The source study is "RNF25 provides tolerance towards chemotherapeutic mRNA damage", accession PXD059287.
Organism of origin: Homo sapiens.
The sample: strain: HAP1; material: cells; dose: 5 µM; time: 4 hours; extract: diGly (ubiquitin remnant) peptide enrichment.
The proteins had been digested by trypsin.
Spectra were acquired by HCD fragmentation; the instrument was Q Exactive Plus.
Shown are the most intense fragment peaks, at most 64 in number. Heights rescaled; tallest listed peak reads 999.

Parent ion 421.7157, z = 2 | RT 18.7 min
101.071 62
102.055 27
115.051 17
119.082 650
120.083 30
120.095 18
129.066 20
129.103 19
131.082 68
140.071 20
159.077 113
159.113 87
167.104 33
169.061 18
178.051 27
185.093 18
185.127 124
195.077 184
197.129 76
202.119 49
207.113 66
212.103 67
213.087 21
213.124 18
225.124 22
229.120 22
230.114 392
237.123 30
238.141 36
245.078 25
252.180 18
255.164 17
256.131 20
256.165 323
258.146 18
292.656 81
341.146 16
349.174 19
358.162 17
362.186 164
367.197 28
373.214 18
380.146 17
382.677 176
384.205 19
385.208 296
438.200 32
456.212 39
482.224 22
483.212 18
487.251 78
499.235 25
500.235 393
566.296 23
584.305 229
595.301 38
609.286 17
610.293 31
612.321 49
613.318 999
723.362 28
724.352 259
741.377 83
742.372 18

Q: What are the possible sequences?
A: {"TQLDEAR(+10)": "secure"}

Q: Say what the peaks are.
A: 101.071 immonium Q | 102.055 immonium E | 185.127 y1 | 202.119 a2 | 212.103 b2-H2O | 213.087 b2-NH3 | 229.120 int(LD) | 230.114 b2 | 245.078 int(DE) | 256.165 y2 | 358.162 int(LDE) | 362.186 y6-H2O^2 | 367.197 y3-H2O | 385.208 y3 | 482.224 y4-H2O | 483.212 y4-NH3 | 500.235 y4 | 613.318 y5 | 723.362 y6-H2O | 724.352 y6-NH3 | 741.377 y6